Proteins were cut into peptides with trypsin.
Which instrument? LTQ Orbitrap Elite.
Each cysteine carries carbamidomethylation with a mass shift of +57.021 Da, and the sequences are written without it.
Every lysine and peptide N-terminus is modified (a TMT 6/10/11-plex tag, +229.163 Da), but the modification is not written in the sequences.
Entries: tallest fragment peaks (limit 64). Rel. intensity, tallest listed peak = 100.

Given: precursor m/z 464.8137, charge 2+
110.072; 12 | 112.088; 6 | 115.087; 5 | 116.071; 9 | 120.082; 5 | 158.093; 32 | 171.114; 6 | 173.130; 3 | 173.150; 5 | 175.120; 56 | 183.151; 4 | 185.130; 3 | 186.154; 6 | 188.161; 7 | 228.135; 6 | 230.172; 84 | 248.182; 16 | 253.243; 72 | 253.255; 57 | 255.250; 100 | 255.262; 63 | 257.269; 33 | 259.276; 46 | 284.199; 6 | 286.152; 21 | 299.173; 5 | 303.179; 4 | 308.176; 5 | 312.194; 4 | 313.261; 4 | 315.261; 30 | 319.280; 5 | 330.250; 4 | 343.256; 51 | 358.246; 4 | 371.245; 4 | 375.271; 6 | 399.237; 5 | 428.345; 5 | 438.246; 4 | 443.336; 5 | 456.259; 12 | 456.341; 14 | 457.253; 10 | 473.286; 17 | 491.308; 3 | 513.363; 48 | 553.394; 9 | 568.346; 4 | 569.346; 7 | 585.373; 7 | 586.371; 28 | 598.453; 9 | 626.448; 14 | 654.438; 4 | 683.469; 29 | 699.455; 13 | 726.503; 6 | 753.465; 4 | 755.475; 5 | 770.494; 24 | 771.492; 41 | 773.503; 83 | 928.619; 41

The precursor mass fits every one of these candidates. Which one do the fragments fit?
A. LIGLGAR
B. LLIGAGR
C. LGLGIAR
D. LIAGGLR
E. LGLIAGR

Result: A, LIGLGAR. b and y ion matches: 9 for A, 7 for B, 5 for C, 5 for D and 6 for E.

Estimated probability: 95%
Explained peaks:
ion	m/z
y1+	175.120
y3+	303.179
y5+	473.286
y6+	586.371
b1+	343.256
b2+	456.341
b3+	513.363
b4+	626.448
b5+	683.469
y1-NH3+	158.093
y3-NH3+	286.152
y4-NH3+	399.237
y5-NH3+	456.259
y6-NH3+	569.346
a1+	315.261
a2+	428.345
a4+	598.453
precursor+	928.619
internal GLG	228.135
internal IGL	284.199
internal GLGA	299.173
imm R-NH3	112.088
cleaved tag	230.172